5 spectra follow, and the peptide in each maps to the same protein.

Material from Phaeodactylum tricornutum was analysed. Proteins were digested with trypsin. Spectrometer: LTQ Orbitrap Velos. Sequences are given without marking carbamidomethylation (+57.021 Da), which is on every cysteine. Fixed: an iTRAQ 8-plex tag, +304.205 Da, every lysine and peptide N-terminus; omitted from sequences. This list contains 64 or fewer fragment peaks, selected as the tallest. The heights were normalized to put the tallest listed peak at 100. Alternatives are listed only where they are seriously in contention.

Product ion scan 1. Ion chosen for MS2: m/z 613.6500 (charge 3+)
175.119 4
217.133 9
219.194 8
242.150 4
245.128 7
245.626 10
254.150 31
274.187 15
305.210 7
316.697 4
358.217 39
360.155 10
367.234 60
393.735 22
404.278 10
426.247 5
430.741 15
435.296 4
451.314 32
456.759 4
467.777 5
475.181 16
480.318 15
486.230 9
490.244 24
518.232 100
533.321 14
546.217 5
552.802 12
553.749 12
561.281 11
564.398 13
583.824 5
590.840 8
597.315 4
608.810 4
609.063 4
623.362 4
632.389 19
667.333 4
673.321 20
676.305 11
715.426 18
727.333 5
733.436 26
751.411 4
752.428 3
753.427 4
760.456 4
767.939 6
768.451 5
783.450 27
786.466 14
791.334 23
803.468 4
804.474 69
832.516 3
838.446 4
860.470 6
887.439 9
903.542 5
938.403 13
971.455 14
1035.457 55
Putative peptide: VEVTAPFDDAPAM(ox)R, 0.99
Annotated peaks:
  175.119 y1
  490.244 y4
  245.626 y4++
  561.281 y5
  676.305 y6
  791.334 y7
  938.403 y8
  1035.457 y9
  518.232 y9++
  553.749 y10++
  404.278 b1
  533.321 b2
  632.389 b3
  733.436 b4
  804.474 b5
  426.247 y4-CH4SO
  727.333 y7-CH4SO
  971.455 y9-CH4SO
  486.230 y9-CH4SO++
  715.426 b4-H2O
  786.466 b5-H2O
  217.133 int(PF-CO)
  245.128 int(PF)
  360.155 int(PFD)
  475.181 int(PFDD)
  546.217 int(PFDDA)
  305.210 cleaved tag

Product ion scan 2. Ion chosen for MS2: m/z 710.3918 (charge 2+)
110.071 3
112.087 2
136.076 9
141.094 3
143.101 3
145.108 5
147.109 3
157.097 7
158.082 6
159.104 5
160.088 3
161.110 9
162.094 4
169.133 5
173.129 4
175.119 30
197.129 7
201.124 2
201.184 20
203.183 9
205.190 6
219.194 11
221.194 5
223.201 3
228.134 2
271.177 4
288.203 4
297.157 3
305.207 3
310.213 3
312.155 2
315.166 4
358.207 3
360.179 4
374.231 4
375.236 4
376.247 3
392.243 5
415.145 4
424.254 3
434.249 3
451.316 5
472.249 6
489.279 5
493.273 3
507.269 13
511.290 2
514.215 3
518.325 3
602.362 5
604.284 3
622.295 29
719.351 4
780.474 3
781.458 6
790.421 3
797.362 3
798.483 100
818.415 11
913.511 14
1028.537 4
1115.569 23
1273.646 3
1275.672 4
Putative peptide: SDDPVINSIR, 0.99
Annotated peaks:
  175.119 y1
  288.203 y2
  375.236 y3
  489.279 y4
  602.362 y5
  798.483 y7
  913.511 y8
  1028.537 y9
  392.243 b1
  507.269 b2
  622.295 b3
  719.351 b4
  818.415 b5
  271.177 y2-NH3
  358.207 y3-NH3
  472.249 y4-NH3
  780.474 y7-H2O
  781.458 y7-NH3
  604.284 b3-H2O
  790.421 a5
  169.133 int(PV-CO)
  173.129 int(SI-CO)
  197.129 int(PV)
  201.124 int(SI)
  228.134 int(IN)
  297.157 int(INS-H2O)
  310.213 int(PVI)
  312.155 int(DPV)
  315.166 int(INS)
  424.254 int(PVIN)
  511.290 int(PVINS)
  112.087 immonium R-NH3

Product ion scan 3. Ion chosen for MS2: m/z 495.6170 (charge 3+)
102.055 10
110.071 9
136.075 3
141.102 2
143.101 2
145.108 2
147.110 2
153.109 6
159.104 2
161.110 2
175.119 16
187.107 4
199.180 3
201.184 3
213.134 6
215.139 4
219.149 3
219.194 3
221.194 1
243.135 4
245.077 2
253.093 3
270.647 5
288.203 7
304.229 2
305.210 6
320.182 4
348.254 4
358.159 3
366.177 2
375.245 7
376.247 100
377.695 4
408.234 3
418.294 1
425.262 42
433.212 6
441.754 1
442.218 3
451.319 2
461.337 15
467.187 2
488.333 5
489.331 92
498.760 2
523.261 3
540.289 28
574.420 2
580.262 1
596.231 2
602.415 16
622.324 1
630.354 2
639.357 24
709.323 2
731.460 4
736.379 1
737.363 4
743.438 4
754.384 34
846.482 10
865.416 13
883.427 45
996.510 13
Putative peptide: AIIEDVDHLR, 0.99
Annotated peaks:
  175.119 y1
  288.203 y2
  425.262 y3
  213.134 y3++
  540.289 y4
  270.647 y4++
  639.357 y5
  320.182 y5++
  754.384 y6
  377.695 y6++
  883.427 y7
  442.218 y7++
  996.510 y8
  498.760 y8++
  376.247 b1
  489.331 b2
  602.415 b3
  731.460 b4
  846.482 b5
  408.234 y3-NH3
  523.261 y4-NH3
  622.324 y5-NH3
  736.379 y6-H2O
  737.363 y6-NH3
  865.416 y7-H2O
  433.212 y7-H2O++
  348.254 a1
  461.337 a2
  574.420 a3
  215.139 int(IE-CO)
  243.135 int(IE)
  245.077 int(ED)
  253.093 int(DH)
  358.159 int(IED)
  366.177 int(DHL)
  467.187 int(DVDH)
  102.055 immonium E
  110.071 immonium H
  305.210 cleaved tag

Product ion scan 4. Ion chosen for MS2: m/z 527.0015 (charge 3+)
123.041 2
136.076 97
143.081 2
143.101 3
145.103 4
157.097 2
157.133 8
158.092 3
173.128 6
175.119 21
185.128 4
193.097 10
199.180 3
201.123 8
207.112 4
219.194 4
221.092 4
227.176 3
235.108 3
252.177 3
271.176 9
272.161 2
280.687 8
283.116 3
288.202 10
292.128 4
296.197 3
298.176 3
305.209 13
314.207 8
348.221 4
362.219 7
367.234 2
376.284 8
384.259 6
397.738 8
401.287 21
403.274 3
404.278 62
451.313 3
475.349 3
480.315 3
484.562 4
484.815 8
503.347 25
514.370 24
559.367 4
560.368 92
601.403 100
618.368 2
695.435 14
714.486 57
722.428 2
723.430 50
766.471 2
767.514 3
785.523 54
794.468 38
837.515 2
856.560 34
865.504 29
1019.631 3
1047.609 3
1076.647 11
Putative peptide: VVGYAALSLLIR, 0.99
Annotated peaks:
  175.119 y1
  288.202 y2
  401.287 y3
  514.370 y4
  601.403 y5
  714.486 y6
  785.523 y7
  856.560 y8
  1019.631 y9
  1076.647 y10
  404.278 b1
  503.347 b2
  560.368 b3
  723.430 b4
  794.468 b5
  865.504 b6
  158.092 y1-NH3
  271.176 y2-NH3
  384.259 y3-NH3
  767.514 y7-H2O
  1047.609 b8-H2O
  376.284 a1
  475.349 a2
  695.435 a4
  766.471 a5
  837.515 a6
  143.081 int(AA)
  157.097 int(VG)
  157.133 int(AL-CO)
  173.128 int(LS-CO)
  185.128 int(AL)
  193.097 int(GY-CO)
  199.180 int(LL-CO)
  201.123 int(LS)
  207.112 int(YA-CO)
  221.092 int(GY)
  227.176 int(LL)
  235.108 int(YA)
  272.161 int(ALS)
  292.128 int(GYA)
  296.197 int(LSL-H2O)
  314.207 int(LSL)
  136.076 immonium Y

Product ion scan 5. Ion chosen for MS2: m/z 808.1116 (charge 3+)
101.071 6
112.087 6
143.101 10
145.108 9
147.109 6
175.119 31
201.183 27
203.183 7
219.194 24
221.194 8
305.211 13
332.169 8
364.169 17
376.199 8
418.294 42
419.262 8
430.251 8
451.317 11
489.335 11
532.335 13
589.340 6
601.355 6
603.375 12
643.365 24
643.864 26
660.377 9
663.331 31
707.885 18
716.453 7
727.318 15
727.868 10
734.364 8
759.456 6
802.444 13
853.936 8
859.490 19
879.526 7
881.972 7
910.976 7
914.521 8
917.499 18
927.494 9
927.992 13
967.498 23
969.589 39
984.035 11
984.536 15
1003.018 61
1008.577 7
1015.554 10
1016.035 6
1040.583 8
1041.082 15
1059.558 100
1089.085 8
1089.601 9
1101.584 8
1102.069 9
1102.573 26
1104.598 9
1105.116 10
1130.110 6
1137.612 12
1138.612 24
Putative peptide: LANLYEECRPLVAPVFAR, 0.99
Annotated peaks:
  175.119 y1
  589.340 y5
  660.377 y6
  759.456 y7
  969.589 y9
  643.365 y11++
  707.885 y12++
  853.936 y14++
  967.498 y16++
  1003.018 y17++
  418.294 b1
  489.335 b2
  603.375 b3
  716.453 b4
  879.526 b5
  1008.577 b6
  1137.612 b7
  881.972 b12++
  917.499 b13++
  1015.554 b15++
  1089.085 b16++
  376.199 y3-NH3
  802.444 parent-NH3+++
  112.087 immonium R-NH3
  305.211 cleaved tag
  643.864 y11++ isotope

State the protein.
AP-2 complex subunit alpha (AP1alpha, B7FY75).

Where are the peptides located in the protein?
VVGYAALSLLIR (125-136), SDDPVINSIR (137-146), LANLYEECRPLVAPVFAR (606-623), AIIEDVDHLR (810-819), VEVTAPFDDAPAMR (851-864).

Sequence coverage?
6% of the sequence (64 out of 1019 residues).